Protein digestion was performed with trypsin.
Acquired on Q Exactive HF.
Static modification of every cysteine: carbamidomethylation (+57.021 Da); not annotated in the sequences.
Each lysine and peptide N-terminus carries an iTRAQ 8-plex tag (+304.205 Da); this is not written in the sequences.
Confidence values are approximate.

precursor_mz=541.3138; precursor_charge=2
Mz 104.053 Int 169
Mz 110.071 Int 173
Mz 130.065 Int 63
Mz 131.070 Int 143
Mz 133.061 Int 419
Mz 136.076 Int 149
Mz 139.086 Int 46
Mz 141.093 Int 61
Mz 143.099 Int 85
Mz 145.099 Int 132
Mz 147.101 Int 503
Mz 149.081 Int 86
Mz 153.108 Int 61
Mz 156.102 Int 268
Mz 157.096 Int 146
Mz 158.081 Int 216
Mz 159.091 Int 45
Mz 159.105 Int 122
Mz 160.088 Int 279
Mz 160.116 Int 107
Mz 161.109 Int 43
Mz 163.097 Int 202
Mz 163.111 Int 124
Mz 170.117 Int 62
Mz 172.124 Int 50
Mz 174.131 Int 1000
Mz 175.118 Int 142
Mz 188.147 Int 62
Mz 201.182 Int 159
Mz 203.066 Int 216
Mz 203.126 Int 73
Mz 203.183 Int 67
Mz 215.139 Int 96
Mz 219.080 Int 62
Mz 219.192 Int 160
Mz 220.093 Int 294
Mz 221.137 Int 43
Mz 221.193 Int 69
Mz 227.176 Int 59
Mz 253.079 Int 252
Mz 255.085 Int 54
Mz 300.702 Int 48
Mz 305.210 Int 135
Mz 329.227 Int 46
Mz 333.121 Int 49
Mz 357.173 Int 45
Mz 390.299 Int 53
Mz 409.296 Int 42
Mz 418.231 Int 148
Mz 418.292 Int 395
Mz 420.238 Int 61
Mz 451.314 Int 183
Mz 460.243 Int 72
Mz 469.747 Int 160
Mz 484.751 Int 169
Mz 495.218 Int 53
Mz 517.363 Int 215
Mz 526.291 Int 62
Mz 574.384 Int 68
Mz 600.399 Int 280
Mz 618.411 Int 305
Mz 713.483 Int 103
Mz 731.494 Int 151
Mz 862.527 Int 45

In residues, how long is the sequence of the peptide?
It has 7 residues.

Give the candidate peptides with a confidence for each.
IVTIMSN
P(correct): 99%

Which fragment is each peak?
  133.061 y1
  220.093 y2
  418.292 b1
  517.363 b2
  618.411 b3
  731.494 b4
  862.527 b5
  203.066 y2-17
  333.121 y3-18
  600.399 b3-18
  713.483 b4-18
  390.299 a1
  104.053 imm M
  305.210 tag ion

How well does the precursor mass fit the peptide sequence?
Using the theoretical m/z of 541.3151, one obtains an error of -2.3 ppm.

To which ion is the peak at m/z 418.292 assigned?
m/z 418.292 is b1: the first residue (I), charge 1+.